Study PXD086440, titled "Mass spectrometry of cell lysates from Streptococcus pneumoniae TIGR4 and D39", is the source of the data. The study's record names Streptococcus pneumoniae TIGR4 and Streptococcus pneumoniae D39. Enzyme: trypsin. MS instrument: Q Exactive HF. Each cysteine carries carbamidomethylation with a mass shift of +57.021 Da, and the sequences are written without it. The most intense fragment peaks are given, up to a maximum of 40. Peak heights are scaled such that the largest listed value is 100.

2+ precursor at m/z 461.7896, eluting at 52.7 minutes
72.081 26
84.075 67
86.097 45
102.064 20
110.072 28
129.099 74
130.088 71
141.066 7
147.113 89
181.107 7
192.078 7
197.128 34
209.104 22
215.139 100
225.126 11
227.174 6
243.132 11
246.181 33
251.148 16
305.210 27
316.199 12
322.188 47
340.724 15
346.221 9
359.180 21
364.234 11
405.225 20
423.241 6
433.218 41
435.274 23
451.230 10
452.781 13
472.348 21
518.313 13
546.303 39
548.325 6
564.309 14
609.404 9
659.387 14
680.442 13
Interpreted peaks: 72.081: immonium V; 86.097: immonium L/I; 110.072: immonium H; 130.088: y1-NH3; 147.113: y1; 181.107: int AH-CO; 209.104: int AH; 215.139: a2; 225.126: b2-H2O; 227.174: int LI; 243.132: b2; 246.181: y2; 251.148: int HL; 305.210: y5 2+; 322.188: int LAH; 340.724: y6 2+; 364.234: int HLI; 433.218: b4-H2O; 451.230: b4; 452.781: precursor-H2O 2+; 472.348: y4; 546.303: b5-H2O; 564.309: b5; 609.404: y5; 659.387: b6-H2O; 680.442: y6
Rank 1: ELAHLIVK
How sure: 0.99
Mods: none; Formula: C43H75N11O11; Error: -0.1 ppm; Backbone bonds with an ion: 6 of 7; From protein: Aminopeptidase PepS (pepS, A0A0H2ZQA9); Measured neutral mass: 921.565 Da; Residues whose order the peaks leave open: E1-L2